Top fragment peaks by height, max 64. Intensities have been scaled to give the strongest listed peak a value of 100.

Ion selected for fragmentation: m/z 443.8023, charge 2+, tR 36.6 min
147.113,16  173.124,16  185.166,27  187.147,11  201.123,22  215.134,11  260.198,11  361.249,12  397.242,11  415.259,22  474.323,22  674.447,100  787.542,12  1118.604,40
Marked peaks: y1 at 147.113 | y2 at 260.198 | y3 at 361.249 | y4 at 474.323 | y6 at 674.447 | y7 at 787.542 | a2 at 185.166 | internal-IS at 201.123 | internal-SIIT at 415.259
Candidates, best first:
1. VISIITLK - very strong, 99%
Monoisotopic mass: 885.5899 Da
Mass error: +0.2 ppm
Intensity explained: 73%
Bonds covered: 6 of 7
Protein match: Orotate phosphoribosyltransferase (pyrE, Q8XD99)
Protein positions: 178-185
Order taken from the database: S3-I4

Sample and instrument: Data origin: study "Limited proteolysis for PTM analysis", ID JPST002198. Enzyme used for proteolysis: trypsin. MS instrument: TripleTOF 5600.